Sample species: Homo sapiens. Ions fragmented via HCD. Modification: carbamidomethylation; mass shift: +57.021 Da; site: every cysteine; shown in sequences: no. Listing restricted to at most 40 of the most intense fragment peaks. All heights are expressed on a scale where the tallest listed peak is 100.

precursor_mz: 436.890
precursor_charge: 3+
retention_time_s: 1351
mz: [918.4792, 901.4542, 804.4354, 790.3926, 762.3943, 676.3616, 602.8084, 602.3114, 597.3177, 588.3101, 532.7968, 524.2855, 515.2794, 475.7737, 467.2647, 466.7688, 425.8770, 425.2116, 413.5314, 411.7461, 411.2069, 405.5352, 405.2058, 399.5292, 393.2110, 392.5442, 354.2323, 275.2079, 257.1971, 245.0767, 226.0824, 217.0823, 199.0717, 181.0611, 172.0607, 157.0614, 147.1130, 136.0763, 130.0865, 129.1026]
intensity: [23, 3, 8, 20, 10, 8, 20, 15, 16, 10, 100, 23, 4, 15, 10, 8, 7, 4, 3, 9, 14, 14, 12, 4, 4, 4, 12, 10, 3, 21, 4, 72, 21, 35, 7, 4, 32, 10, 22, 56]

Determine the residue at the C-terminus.
Lysine, symbol K.

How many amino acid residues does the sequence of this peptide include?
10 residues long.

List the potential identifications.
DENQDRYIKK
Chance of being right: 0.99

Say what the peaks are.
147.1130 [y1], 275.2079 [y2], 354.2323 [y5++], 411.7461 [y6++], 475.7737 [y7++], 532.7968 [y8++], 597.3177 [y9++], 245.0767 [b2], 129.1026 [y1-H2O], 130.0865 [y1-NH3], 257.1971 [y2-H2O], 466.7688 [y7-H2O++], 467.2647 [y7-NH3++], 524.2855 [y8-NH3++], 588.3101 [y9-H2O++], 217.0823 [a2], 136.0763 [imm Y]

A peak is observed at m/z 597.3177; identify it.
The ion at m/z 597.3177 is y9++, corresponding to the last 9 residues (ENQDRYIKK), charge 2+.

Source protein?
Cytosolic non-specific dipeptidase (CNDP2, Q96KP4), residues 12 to 21.

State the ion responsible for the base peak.
m/z 532.7968 is assigned as y8++, that is, the last 8 residues (NQDRYIKK), charge 2+.

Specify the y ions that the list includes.
y1, y2, y5, y6, y7, y8 and y9.